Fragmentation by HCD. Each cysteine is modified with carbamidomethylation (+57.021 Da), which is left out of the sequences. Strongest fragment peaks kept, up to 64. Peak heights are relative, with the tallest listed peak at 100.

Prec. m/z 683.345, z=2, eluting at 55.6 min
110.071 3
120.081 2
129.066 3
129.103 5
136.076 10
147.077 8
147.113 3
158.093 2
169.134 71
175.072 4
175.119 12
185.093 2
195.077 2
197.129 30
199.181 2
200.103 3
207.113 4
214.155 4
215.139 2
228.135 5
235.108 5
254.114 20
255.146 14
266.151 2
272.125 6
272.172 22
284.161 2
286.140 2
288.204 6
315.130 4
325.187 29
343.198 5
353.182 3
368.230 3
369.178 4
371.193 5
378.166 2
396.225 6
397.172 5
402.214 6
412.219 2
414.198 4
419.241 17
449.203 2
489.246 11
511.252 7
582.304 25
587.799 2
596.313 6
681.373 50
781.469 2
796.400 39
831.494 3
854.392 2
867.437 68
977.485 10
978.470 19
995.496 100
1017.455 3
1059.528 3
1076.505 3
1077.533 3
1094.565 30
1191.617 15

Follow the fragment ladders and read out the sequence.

For the precursor at m/z 683.345 in charge state 2+, the neutral mass is 1364.675 Da.

y series read C-terminus first; origin at water plus a proton (19.018):
y1 175.119: +156.101 = R
y2 272.172: +97.053 = P
y3 419.241: +147.069 = F
y4 582.304: +163.063 = Y
y5 681.373: +99.069 = V
y6 796.400: +115.027 = D
y7 867.437: +71.037 = A
y8 995.496: +128.059 = Q
y9 1094.565: +99.069 = V
y10 1191.617: +97.052 = P
The whole peptide (MH+) lies 174.07 above the last y ion, matching possibly S + S

For the b series, read from the N-terminus and start from a proton (1.007):
b2 175.072: +174.065 = possibly S + S
b3 272.125: +97.053 = P
b4 371.193: +99.068 = V

Reading, N- to C-terminus: <174.065>PVQADVYFPR (unresolved stretches are given as masses).

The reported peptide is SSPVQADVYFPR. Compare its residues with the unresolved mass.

Gap 174.065 -> SS (174.064)
Its calculated mass is 1364.672 Da, and the precursor gives 1364.675.

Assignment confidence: secure
Explained peaks: imm(F) at 120.081, imm(Y) at 136.076, a(2) at 147.077, y(1)-17 at 158.093, int. PV-28 at 169.134, b(2) at 175.072, y(1) at 175.119, int. SP at 185.093, int. PV at 197.129, int. QA at 200.103, int. VQ at 228.135, b(3)-18 at 254.114, y(2)-17 at 255.146, int. SPV-18 at 266.151, b(3) at 272.125, y(2) at 272.172, int. SPV at 284.161, int. ADV at 286.140, int. QAD at 315.130, int. PVQ at 325.187, a(4) at 343.198, b(4)-18 at 353.182, b(4) at 371.193, int. DVY at 378.166, int. PVQA at 396.225, y(3)-17 at 402.214, int. SPVQ at 412.219, int. VQAD at 414.198, y(3) at 419.241, int. ADVY at 449.203, y(8)-18^2 at 489.246, int. PVQAD at 511.252, y(4) at 582.304, y(10)-17^2 at 587.799, y(10)^2 at 596.313, y(5) at 681.373, y(6) at 796.400, y(7) at 867.437, y(8)-18 at 977.485, y(8)-17 at 978.470, y(8) at 995.496, b(10)-18 at 1076.505, y(9)-17 at 1077.533, y(9) at 1094.565, y(10) at 1191.617